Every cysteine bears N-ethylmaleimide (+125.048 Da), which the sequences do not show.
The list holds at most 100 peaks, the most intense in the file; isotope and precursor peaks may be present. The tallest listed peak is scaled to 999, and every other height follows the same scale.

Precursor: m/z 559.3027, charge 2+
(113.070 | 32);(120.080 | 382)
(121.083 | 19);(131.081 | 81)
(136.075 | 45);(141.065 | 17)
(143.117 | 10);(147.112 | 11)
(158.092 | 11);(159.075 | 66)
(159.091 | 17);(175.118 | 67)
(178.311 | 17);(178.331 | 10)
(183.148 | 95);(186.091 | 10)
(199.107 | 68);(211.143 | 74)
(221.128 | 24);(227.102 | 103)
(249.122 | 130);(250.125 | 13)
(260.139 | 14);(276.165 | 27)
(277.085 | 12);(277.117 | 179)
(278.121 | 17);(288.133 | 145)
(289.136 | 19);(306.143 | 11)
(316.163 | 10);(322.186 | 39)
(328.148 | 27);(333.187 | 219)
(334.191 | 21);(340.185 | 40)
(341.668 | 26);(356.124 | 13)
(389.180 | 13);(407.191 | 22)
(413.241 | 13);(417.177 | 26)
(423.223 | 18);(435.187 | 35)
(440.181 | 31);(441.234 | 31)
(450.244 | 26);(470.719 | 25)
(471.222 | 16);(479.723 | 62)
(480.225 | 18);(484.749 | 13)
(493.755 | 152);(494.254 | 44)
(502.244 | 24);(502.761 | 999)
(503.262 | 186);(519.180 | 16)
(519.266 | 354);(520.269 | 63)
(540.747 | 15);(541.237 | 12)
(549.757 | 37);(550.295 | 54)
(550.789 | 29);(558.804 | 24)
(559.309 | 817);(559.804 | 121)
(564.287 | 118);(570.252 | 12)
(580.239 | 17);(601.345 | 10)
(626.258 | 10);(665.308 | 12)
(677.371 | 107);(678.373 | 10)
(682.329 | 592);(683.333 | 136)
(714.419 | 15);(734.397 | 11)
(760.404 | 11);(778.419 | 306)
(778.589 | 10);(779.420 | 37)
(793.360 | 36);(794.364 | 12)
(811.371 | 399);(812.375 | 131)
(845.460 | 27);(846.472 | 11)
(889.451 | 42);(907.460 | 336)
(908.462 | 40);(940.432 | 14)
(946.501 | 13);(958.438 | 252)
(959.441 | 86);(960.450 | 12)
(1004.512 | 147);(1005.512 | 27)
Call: LPETLNQFR, probability 99%
Modifications: none
Precursor error: -1.7 ppm
Matched intensity: 45%
Bond coverage: 8 of 8
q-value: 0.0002
Precursor neutral mass: 1116.591 Da
Order not shown by the fragments: none
Ions assigned: y1 +R 175.118; y2 +F 322.186; y3 +Q 450.244; y4 +N 564.287; y5 +L 677.371; y6 +T 778.419; y7 +E 907.460; y8 +P 1004.512; y8(2+) 502.761; b2 +LP 211.143; b3 +E 340.185; b4 +T 441.234; y1-17 158.092; y6-18 760.404; y7-18 889.451; y8-18(2+) 493.755; b4-18 423.223; a2 183.148; a4 413.241; p-18(2+) 550.295; p-17(2+) 550.789; int(PE-28) 199.107; int(PE) 227.102; int(PET) 328.148; int(LNQF) 503.262; int(PETLNQ) 683.333; imm. F 120.080; imm. F+i 121.083; y8-18(2+)+i 494.254; y5+i 678.373; y6+i 779.420; y7+i 908.462; y8+i 1005.512

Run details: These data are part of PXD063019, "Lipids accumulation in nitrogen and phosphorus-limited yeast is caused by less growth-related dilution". The study covers Yarrowia lipolytica and Rhodotorula toruloides. Sample details: strain: IFO0880; material: cells; method: label-free data-dependent acquisition, Orbitrap Fusion Lumos. Digested with trypsin. Fragmentation method: HCD.